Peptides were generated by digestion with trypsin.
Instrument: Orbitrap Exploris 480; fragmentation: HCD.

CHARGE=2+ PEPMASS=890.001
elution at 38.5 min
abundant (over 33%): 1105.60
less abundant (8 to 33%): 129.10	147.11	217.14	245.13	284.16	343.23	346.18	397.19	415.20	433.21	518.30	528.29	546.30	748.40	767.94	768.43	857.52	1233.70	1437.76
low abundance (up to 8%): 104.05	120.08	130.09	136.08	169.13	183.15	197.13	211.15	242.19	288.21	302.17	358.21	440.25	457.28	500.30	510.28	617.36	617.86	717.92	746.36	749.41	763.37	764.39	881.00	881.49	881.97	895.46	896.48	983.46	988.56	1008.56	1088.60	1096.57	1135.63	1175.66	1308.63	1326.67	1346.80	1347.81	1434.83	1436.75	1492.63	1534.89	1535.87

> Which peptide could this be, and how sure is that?
MITSLKPLFGSFNPVK
Estimated probability: 0.99

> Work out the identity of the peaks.
104.05: M immonium
120.08: F immonium
129.10: y1-18
130.09: y1-17
147.11: y1
169.13: PV-28 internal
183.15: PL-28 internal
197.13: PV internal
211.15: PL internal
217.14: a2
242.19: LK internal
245.13: b2
284.16: ITS-18 internal
302.17: ITS internal
343.23: y3
346.18: b3
358.21: PLF internal
415.20: b4-18
433.21: b4
440.25: y4-17
457.28: y4
518.30: a5
528.29: b5-18
546.30: b5
617.36: y11(2+)
617.86: y11(2+)+i
748.40: y7
767.94: y14(2+)
881.00: parent-18(2+)
881.49: parent-17(2+)
895.46: y8
1008.56: y9
1088.60: b10
1105.60: y10
1175.66: b11
1233.70: y11
1346.80: y12
1347.81: y12+i
1436.75: b13
1437.76: b13+i

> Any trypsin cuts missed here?
None.

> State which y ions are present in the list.
y1, y3, y4, y7, y8, y9, y10, y11, y12 and y14.

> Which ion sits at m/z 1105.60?
For m/z 1105.60, the assignment is y10: the last 10 residues (PLFGSFNPVK), charge 1+.

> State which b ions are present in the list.
b2, b3, b4, b5, b10, b11 and b13.